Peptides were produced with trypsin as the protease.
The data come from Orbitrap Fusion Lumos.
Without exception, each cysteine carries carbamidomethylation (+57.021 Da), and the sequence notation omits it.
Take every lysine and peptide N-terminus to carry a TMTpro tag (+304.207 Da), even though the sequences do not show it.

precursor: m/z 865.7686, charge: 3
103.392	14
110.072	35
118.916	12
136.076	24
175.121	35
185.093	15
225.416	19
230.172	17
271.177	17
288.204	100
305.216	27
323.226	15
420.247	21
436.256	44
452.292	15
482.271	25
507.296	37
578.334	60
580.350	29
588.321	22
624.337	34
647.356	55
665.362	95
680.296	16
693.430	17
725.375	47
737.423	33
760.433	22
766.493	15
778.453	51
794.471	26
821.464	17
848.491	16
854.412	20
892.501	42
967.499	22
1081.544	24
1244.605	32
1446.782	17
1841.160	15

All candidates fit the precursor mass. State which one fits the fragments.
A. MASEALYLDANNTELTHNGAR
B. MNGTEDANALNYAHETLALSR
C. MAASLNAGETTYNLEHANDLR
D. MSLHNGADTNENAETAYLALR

The answer is C, MAASLNAGETTYNLEHANDLR.

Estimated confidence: very strong
Marked peaks:
y2+	288.204
b4+	665.362
b3+	578.334
b4-H2O+	647.356
b5+	778.453
y6+	725.375
b1+	436.256
b6+	892.501
b2+	507.296
y1+	175.121
immonium H	110.072
y10+	1244.605
intact tag	305.216
immonium Y	136.076
y9+	1081.544
y8+	967.499
b5-H2O+	760.433
y5+	588.321
y7+	854.412
y2-NH3+	271.177